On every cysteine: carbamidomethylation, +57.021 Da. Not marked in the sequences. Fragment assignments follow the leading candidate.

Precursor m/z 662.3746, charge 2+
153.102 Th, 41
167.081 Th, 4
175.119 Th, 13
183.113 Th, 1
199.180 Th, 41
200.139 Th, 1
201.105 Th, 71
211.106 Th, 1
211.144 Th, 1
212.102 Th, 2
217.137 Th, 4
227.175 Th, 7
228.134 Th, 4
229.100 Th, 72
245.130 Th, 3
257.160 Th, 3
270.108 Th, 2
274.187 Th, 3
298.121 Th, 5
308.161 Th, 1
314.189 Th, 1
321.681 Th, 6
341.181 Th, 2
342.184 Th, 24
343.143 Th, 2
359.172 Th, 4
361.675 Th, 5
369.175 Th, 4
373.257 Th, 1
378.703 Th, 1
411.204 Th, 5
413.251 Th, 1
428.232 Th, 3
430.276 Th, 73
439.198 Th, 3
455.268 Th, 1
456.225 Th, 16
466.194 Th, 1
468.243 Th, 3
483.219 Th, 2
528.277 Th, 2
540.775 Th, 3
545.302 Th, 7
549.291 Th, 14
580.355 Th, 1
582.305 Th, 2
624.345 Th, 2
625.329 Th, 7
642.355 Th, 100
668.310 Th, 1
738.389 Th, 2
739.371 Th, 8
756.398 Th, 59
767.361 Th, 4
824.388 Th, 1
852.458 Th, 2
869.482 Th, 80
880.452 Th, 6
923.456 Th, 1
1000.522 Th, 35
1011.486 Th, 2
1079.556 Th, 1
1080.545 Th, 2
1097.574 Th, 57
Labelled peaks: 175.119 (y1 +R), 274.187 (y2 +V), 373.257 (y3 +V), 430.276 (y4 +G), 545.302 (y5 +D), 642.355 (y6 +P), 321.681 (y6++), 756.398 (y7 +N), 378.703 (y7++), 869.482 (y8 +L), 1000.522 (y9 +M), 1097.574 (y10 +P), 549.291 (y10++), 227.175 (b2 +LI), 455.268 (b4 +PM), 257.160 (y2-NH3), 413.251 (y4-NH3), 528.277 (y5-NH3), 624.345 (y6-H2O), 625.329 (y6-NH3), 738.389 (y7-H2O), 739.371 (y7-NH3), 852.458 (y8-NH3), 1079.556 (y10-H2O), 1080.545 (y10-NH3), 540.775 (y10-NH3++), 199.180 (a2), 200.139 (int LN-CO), 201.105 (int PM-CO), 211.144 (int IP), 212.102 (int NP), 217.137 (int ML-CO), 228.134 (int LN), 229.100 (int PM), 245.130 (int ML), 270.108 (int PDG), 342.184 (int IPM), 359.172 (int MLN), 369.175 (int PDGV), 456.225 (int PMLN), 468.243 (int PDGVV), 668.310 (int PMLNPD)
Shortlist: {"LIPMLNPDGVVR": "99%"}
Formula: C59H102N16O16S; Calculated monoisotopic mass: 1322.7380 Da; Precursor neutral mass: 1322.735 Da

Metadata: Conditions of this sample: run type: standard. The fragments were produced by HCD. Material: synthetic peptides.